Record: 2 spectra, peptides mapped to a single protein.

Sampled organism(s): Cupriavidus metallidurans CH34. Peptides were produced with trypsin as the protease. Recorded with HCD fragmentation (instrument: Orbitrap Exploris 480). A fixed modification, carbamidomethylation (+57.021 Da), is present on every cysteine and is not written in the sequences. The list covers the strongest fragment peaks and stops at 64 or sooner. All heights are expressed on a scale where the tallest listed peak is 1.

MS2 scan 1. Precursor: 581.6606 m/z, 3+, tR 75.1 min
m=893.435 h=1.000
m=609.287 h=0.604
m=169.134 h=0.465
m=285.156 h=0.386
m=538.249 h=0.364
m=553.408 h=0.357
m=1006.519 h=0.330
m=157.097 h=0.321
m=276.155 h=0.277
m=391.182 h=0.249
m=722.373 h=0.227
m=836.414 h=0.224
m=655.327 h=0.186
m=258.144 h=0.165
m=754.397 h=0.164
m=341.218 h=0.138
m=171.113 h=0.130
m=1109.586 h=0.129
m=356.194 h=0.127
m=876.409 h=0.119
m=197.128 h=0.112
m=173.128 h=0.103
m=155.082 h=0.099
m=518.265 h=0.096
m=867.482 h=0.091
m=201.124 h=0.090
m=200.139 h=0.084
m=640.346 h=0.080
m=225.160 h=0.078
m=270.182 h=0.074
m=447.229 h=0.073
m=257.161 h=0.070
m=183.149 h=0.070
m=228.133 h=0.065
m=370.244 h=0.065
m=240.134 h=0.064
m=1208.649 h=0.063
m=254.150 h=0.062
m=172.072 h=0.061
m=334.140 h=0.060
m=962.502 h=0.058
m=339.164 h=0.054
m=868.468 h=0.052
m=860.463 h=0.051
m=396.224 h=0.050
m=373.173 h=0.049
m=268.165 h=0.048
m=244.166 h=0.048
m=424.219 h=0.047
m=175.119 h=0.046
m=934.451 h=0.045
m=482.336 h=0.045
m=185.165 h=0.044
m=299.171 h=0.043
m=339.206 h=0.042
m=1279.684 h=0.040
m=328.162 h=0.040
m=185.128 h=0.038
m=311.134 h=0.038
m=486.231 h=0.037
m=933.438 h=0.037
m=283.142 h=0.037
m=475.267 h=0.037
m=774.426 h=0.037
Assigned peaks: 175.12 is y1 +R | 447.23 is y4 +SNA | 518.27 is y5 +A | 655.33 is y6 +H | 328.16 is y6 2+ | 754.40 is y7 +V | 867.48 is y8 +I | 1109.59 is y10 +NQ | 1208.65 is y11 +V | 1279.68 is y12 +A | 640.35 is y12 2+ | 197.13 is b2 +PV | 254.15 is b3 +G | 169.13 is a2
Best match: PVGPIAVNQIVHASNAR, 0.99

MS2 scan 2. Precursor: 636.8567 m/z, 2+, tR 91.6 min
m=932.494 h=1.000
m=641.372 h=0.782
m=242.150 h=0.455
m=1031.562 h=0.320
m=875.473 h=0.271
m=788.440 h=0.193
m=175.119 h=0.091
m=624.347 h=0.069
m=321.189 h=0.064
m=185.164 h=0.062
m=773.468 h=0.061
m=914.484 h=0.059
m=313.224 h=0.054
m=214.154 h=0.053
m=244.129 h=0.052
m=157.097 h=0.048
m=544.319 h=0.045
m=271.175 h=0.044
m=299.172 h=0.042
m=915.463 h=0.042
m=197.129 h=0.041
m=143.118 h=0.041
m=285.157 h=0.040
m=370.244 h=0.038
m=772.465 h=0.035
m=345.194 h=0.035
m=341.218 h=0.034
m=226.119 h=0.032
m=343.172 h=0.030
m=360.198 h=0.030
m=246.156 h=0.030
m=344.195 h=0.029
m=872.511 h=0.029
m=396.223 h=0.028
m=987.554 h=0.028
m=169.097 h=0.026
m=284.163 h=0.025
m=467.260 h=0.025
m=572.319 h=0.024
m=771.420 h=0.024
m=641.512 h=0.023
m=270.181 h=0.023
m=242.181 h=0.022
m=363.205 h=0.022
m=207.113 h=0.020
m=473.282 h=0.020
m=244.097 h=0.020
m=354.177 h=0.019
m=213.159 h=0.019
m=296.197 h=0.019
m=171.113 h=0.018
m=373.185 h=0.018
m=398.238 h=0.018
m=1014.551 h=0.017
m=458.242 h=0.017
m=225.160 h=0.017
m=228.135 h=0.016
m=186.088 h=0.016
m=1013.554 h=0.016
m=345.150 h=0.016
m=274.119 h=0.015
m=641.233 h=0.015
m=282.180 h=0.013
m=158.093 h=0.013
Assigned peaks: 175.12 is y1 +R | 246.16 is y2 +A | 360.20 is y3 +N | 473.28 is y4 +L | 544.32 is y5 +A | 641.37 is y6 +P | 321.19 is y6 2+ | 788.44 is y7 +F | 875.47 is y8 +S | 932.49 is y9 +G | 1031.56 is y10 +V | 242.15 is b3 +AGI | 341.22 is b4 +V | 398.24 is b5 +G | 158.09 is y1-NH3 | 343.17 is y3-NH3 | 624.35 is y6-NH3 | 771.42 is y7-NH3 | 914.48 is y9-H2O | 915.46 is y9-NH3 | 458.24 is y9-NH3 2+ | 1013.55 is y10-H2O | 467.26 is b6-H2O | 214.15 is a3 | 313.22 is a4 | 370.24 is a5 | 143.12 is int. GI-CO | 157.10 is int. VG | 169.10 is int. PA | 171.11 is int. GI | 185.16 is int. IV-CO | 186.09 is int. NA | 213.16 is int. IV | 226.12 is int. VGS-H2O | 228.14 is int. LN | 244.13 is int. VGS | 270.18 is int. GIV | 282.18 is int. PAL | 299.17 is int. ALN | 396.22 is int. PALN | 1014.55 is y10-H2O M+1
Best match: AGIVGSFPALNAR, 0.99

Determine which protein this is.
2-nitropropane dioxygenase (nppD, Q1LRW8).

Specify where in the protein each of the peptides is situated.
AGIVGSFPALNAR (38-50), PVGPIAVNQIVHASNAR (77-93).

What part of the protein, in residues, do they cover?
30 of 325 residues (9%).